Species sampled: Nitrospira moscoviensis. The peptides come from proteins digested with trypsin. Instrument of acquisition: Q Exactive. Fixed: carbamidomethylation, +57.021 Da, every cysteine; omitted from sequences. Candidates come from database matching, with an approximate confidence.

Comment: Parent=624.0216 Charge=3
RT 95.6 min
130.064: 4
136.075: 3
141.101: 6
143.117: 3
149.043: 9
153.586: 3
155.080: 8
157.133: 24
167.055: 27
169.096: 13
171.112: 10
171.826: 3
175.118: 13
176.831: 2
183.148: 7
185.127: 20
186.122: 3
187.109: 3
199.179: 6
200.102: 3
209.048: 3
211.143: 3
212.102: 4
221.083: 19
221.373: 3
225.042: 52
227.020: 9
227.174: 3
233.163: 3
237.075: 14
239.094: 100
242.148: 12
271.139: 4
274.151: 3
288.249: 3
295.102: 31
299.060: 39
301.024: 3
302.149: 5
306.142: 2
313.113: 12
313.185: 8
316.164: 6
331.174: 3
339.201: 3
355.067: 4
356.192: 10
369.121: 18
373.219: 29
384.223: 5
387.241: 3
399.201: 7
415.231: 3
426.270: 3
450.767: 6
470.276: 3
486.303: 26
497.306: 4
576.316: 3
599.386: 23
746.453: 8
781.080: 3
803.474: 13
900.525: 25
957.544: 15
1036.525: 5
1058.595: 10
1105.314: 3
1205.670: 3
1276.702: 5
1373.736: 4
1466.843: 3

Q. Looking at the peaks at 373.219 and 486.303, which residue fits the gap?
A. For a gap of 113.084, the match is leucine or isoleucine (L/I), with residue mass 113.084.

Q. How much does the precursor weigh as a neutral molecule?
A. The expression (m/z − 1.00728) × 3 evaluates to 1869.043 Da.

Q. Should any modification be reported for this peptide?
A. Nope.

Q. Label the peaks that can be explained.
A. y1 +R at 175.12, y3 +PT at 373.22, y4 +L at 486.30, y5 +L at 599.39, y6 +F at 746.45, y7 +G at 803.47, y8 +P at 900.53, y8²⁺ at 450.77, y9 +G at 957.54, y10 +T at 1058.60, y11 +F at 1205.67, y12 +A at 1276.70, b2 +AL at 185.13, b5 +IGA at 426.27, b6 +A at 497.31, y3-NH3 at 356.19, y9-H2O²⁺ at 470.28, a2 at 157.13, GAA internal at 200.10, GPG internal at 212.10, IGA internal at 242.15, PGF internal at 302.15, FTG internal at 306.14, IGAA internal at 313.19, PAF internal at 316.16, PGFL internal at 415.23

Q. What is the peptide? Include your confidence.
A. ALIGAAPAFTGPGFLLPTR - secure, 99%

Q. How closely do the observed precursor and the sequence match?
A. Expected m/z 624.0244; deviation -4.4 ppm.

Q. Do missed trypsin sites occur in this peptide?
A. It has none.

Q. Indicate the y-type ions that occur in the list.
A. y1, y3, y4, y5, y6, y7, y8, y9, y10, y11 and y12.